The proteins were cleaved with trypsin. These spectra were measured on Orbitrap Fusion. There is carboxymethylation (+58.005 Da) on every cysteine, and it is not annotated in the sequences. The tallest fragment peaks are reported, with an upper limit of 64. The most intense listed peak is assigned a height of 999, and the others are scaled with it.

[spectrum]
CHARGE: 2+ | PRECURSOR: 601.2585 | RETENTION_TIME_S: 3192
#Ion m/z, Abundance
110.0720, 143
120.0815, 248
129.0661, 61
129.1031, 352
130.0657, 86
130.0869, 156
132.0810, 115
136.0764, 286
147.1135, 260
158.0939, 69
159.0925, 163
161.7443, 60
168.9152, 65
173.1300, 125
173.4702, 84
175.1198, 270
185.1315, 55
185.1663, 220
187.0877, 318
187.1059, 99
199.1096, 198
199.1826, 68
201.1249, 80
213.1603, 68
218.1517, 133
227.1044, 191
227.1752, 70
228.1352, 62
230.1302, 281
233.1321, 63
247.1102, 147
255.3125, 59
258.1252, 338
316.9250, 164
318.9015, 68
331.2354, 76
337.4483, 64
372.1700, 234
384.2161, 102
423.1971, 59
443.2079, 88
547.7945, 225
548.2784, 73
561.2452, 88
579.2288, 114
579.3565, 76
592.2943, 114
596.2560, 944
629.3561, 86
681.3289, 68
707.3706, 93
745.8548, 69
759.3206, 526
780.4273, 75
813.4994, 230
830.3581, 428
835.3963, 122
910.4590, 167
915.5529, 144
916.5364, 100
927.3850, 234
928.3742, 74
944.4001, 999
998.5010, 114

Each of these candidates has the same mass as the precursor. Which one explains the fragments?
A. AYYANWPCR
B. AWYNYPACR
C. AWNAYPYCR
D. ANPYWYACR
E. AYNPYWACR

C - AWNAYPYCR. How many b and y ions match? 1 for A, 3 for B, 8 for C, 1 for D and 1 for E.

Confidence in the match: 0.99
Assigned peaks:
136.08	imm(Y)
158.09	y1-NH3
159.09	imm(W)
175.12	y1
230.13	a2
258.13	b2
372.17	b3
443.21	b4
579.23	y4-NH3
596.26	y4
759.32	y5
830.36	y6
944.40	y7